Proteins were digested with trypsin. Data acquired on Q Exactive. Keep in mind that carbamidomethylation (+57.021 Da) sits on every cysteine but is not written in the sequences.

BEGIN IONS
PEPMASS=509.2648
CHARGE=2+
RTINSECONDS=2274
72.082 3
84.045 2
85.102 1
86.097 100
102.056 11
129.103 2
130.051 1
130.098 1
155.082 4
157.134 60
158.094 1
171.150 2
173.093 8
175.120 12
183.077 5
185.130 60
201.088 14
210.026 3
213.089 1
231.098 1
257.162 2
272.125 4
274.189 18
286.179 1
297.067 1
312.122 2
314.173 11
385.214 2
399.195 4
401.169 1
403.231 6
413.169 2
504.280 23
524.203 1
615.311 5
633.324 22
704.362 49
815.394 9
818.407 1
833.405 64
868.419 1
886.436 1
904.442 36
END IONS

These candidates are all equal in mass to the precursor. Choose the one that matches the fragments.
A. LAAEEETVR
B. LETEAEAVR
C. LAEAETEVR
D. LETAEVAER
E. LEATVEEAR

LAEAETEVR, labeled C. Ion types: b and y; matched: 8 for A, 3 for B, 11 for C, 2 for D and 4 for E.

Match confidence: 99%
Peaks accounted for: 175.120: y1 | 274.189: y2 | 403.231: y3 | 504.280: y4 | 633.324: y5 | 704.362: y6 | 833.405: y7 | 904.442: y8 | 185.130: b2 | 314.173: b3 | 385.214: b4 | 158.094: y1-NH3 | 257.162: y2-NH3 | 815.394: y7-H2O | 886.436: y8-H2O | 157.134: a2 | 286.179: a3 | 173.093: int(AE-CO) | 183.077: int(AE-H2O) | 201.088: int(AE) | 213.089: int(ET-H2O) | 231.098: int(ET) | 272.125: int(AEA) | 401.169: int(AEAE) | 72.082: V immonium | 84.045: E-H2O immonium | 86.097: L/I immonium | 102.056: E immonium